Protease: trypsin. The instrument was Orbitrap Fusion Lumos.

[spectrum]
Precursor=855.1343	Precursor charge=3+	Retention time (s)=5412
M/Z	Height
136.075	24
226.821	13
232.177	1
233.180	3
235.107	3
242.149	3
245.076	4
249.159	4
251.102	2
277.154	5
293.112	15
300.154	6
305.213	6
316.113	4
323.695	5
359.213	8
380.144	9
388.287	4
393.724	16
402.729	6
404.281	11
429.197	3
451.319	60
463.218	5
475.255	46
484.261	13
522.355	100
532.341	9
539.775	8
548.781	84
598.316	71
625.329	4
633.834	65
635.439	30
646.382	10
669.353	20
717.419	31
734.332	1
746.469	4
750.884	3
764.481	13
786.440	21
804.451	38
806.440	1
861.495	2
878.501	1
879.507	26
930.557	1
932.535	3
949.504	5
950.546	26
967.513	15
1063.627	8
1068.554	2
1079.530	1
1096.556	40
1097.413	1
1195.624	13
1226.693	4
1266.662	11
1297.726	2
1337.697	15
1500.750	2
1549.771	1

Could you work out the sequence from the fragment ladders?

The precursor ion at m/z 855.1343 carries charge 3+, so its neutral mass is 2562.381 Da.

y series, C-terminal residue first, counted from water plus a proton (19.018):
y1 451.319: +432.301 = K(+304.21)
y2 522.355: +71.036 = A
y3 635.439: +113.084 = L/I
y4 764.481: +129.042 = E
y5 879.507: +115.026 = D
y6 950.546: +71.039 = A
y7 1063.627: +113.081 = L/I
y8 1226.693: +163.066 = Y
y9 1297.726: +71.033 = A
Taking the last y ion from MH+ leaves 1265.66 = a stretch of undetermined residues

b series, read from the N-terminus, beginning at a proton (1.007):
b1 404.281: +403.274 = V with the terminal +304.21
b2 532.341: +128.060 = Q
b3 646.382: +114.041 = N
b4 717.419: +71.037 = A
b5 804.451: +87.032 = S
b6 967.513: +163.062 = Y
b7 1096.556: +129.043 = maybe E
b8 1195.624: +99.068 = V
b9 1266.662: +71.038 = A
b10 1337.697: +71.035 = A
b11 1500.750: +163.053 = Y

Result: (tmtpro)-VQNASY[129.043 Da]VAAYLADELAK(tmtpro), incomplete where a mass is shown. Mass does not tell L from I, so L stands for either.

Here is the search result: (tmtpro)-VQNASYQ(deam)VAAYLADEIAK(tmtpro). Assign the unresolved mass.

129.043: Q(deam), 129.043 by calculation
Peptide mass: 2562.383 Da (calculated).

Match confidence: 99%
Annotation: y1+ at 451.319, y2+ at 522.355, y3+ at 635.439, y4+ at 764.481, y5+ at 879.507, y6+ at 950.546, y7+ at 1063.627, y8+ at 1226.693, y9+ at 1297.726, b1+ at 404.281, b2+ at 532.341, b3+ at 646.382, b4+ at 717.419, b5+ at 804.451, b6+ at 967.513, b7+ at 1096.556, b8+ at 1195.624, b9+ at 1266.662, b10+ at 1337.697, b11+ at 1500.750, y4-H2O+ at 746.469, y5-H2O+ at 861.495, y6-H2O+ at 932.535, b5-H2O+ at 786.440, b6-H2O+ at 949.504, b7-NH3+ at 1079.530, a7+ at 1068.554, internal AY at 235.107, internal VAA at 242.149, internal DE at 245.076, internal YL-CO at 249.159, internal SY at 251.102, internal YL at 277.154, internal YQ(deam) at 293.112, internal Q(deam)VA at 300.154, internal ADE at 316.113, internal SYQ(deam) at 380.144, internal LADE at 429.197, internal YQ(deam)VA at 463.218, immonium Y at 136.075, whole tag at 305.213